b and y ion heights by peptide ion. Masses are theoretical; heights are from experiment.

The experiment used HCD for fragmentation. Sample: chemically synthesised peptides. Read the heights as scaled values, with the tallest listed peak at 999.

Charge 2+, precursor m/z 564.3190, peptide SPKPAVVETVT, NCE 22
120.066	80	y1
185.092	50	b2
313.187	70	b3
320.182	90	y3
340.211	30	b7 2+
404.732	480	b8 2+
449.224	60	y4
455.256	50	b9 2+
481.277	10	b5
504.790	999	b10 2+
548.293	50	y5
580.345	150	b6
679.414	210	b7
808.456	769	b8
815.451	30	y8
909.504	80	b9
1008.572	80	b10

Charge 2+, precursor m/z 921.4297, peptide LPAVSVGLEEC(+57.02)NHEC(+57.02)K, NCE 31
147.113	40	y1
211.144	290	b2
282.181	639	b3
307.143	170	y2
381.250	260	b4
468.282	220	b5
573.245	200	y4
638.258	50	y10 2+
687.288	130	y5
731.308	140	y12 2+
768.362	40	b14 2+
780.843	160	y13 2+
847.319	160	y6
864.888	519	y15 2+
976.361	260	y7
1105.404	240	y8
1218.488	180	y9
1275.509	999	y10
1374.578	350	y11
1461.610	729	y12
1560.678	70	y13
1631.715	140	y14

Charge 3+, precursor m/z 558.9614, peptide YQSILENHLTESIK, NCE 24
147.113	30	y1
292.129	230	b2
347.229	20	y3
379.161	20	b3
471.256	20	y8 2+
492.245	30	b4
535.777	30	y9 2+
577.319	30	y5
592.320	130	y10 2+
648.862	80	y11 2+
690.403	30	y6
692.378	999	y12 2+
756.407	80	y13 2+
827.462	10	y7
941.505	10	y8
1070.548	10	y9
1183.632	10	y10

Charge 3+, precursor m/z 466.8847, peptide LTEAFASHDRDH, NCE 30
156.077	240	y1
215.139	270	b2
271.104	30	y2
340.149	60	y5 2+
383.665	160	y6 2+
415.219	30	b4
419.184	220	y7 2+
427.205	100	y3
492.718	480	y8 2+
528.236	669	y9 2+
542.232	170	y4
592.758	799	y10 2+
643.281	999	y11 2+
679.291	190	y5
766.323	360	y6
837.360	300	y7
984.428	140	y8
1055.465	60	y9

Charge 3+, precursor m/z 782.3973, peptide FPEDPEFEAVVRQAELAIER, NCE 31
175.119	50	y1
245.128	130	b2
374.171	80	b3
489.198	250	b4
543.307	10	y9 2+
592.841	20	y10 2+
601.367	30	y5
642.375	20	y11 2+
677.894	90	y12 2+
715.293	10	b6
742.415	70	y13 2+
815.949	110	y14 2+
880.471	60	y15 2+
928.997	999	y16 2+
929.505	979	y8
986.510	300	y17 2+
1051.032	300	y18 2+
1099.558	70	y19 2+

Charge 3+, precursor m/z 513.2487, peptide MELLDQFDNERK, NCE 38
147.113	70	y1
261.090	839	b2
273.653	60	y4 2+
303.214	270	y2
331.167	30	y5 2+
374.174	190	b3
404.701	70	y6 2+
432.257	130	y3
468.730	120	y7 2+
526.244	300	y8 2+
546.299	739	y4
582.786	180	y9 2+
602.285	20	b5
639.328	110	y10 2+
661.326	759	y5
808.395	999	y6
936.453	619	y7
1051.480	849	y8
1164.564	260	y9

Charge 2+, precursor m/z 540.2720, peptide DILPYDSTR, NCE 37
175.119	70	y1
229.118	390	b2
276.167	20	y2
363.199	280	y3
369.674	290	y6 2+
478.226	190	y4
641.289	290	y5
738.342	999	y6
851.426	160	y7

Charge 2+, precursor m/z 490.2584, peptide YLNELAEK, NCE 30
147.113	80	y1
276.155	90	y2
277.155	170	b2
347.193	190	y3
391.198	20	b3
408.727	10	y7 2+
460.277	150	y4
520.240	20	b4
589.319	110	y5
703.362	999	y6
704.361	300	b6
816.446	340	y7

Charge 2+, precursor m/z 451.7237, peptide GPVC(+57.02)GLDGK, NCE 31
147.113	80	y1
155.081	999	b2
204.134	480	y2
254.150	190	b3
319.161	280	y3
325.152	10	y6 2+
374.687	10	y7 2+
414.181	30	b4
423.213	200	y8 2+
432.245	60	y4
489.267	410	y5
584.286	10	b6
649.297	909	y6
699.313	30	b7
748.366	509	y7

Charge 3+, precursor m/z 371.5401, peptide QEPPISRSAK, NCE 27
147.113	60	y1
258.108	40	b2
274.661	20	y5 2+
331.203	40	y6 2+
379.730	659	y7 2+
428.256	999	y8 2+
483.754	90	b9 2+
548.315	180	y5
661.399	90	y6
758.452	290	y7

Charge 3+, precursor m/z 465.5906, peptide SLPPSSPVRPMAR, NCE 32
175.119	30	y1
201.123	50	b2
413.739	20	y7 2+
457.255	30	y8 2+
474.249	30	y4
500.771	130	y9 2+
549.298	999	y10 2+
597.824	679	y11 2+

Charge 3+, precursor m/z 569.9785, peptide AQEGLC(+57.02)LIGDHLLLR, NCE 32
175.119	160	y1
200.103	619	b2
288.203	90	y2
326.219	60	y5 2+
329.146	90	b3
383.732	10	y6 2+
386.167	10	b4
401.287	130	y3
412.243	140	y7 2+
468.785	180	y8 2+
514.371	120	y4
525.327	150	y9 2+
605.342	430	y10 2+
651.430	320	y5
661.884	70	y11 2+
690.395	280	y12 2+
754.916	340	y13 2+
766.457	110	y6
823.478	999	y7
936.562	549	y8
1049.647	230	y9
1209.677	110	y10